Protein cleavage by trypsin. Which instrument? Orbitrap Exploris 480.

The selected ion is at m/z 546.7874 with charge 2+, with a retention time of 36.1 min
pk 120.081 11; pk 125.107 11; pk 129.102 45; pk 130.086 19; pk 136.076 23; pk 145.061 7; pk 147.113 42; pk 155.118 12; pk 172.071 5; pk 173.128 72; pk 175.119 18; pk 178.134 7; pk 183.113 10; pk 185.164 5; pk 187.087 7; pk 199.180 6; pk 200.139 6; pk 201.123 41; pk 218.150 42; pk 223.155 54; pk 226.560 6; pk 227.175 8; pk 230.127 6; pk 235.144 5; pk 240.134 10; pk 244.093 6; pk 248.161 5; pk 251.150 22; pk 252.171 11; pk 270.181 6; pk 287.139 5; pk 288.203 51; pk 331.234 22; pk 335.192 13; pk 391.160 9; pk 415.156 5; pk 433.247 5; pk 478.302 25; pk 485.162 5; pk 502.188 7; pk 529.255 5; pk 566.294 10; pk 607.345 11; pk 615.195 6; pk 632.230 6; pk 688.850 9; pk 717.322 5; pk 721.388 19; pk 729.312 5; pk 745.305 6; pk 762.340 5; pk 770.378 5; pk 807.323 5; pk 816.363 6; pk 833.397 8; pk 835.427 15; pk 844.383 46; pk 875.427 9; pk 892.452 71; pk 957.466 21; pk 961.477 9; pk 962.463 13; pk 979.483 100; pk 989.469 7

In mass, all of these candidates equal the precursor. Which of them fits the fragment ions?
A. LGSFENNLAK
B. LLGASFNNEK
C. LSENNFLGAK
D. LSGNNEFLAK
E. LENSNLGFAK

D
Per candidate, the matched b and y ions number 7 for A, 3 for B, 6 for C, 12 for D and 4 for E.

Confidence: very high
Identified fragments:
ion	m/z
imm(F)	120.081
y1-H2O+	129.102
y1-NH3+	130.086
internal SG	145.061
y1+	147.113
internal GN	172.071
a2+	173.128
b2-H2O+	183.113
y2-H2O+	200.139
b2+	201.123
y2+	218.150
b3-H2O+	240.134
internal NE	244.093
y3+	331.234
internal NEF	391.160
internal GNNE	415.156
y4+	478.302
y5+	607.345
y6+	721.388
b7+	762.340
y7+	835.427
b8+	875.427
y8+	892.452
y9-H2O+	961.477
y9-NH3+	962.463
y9+	979.483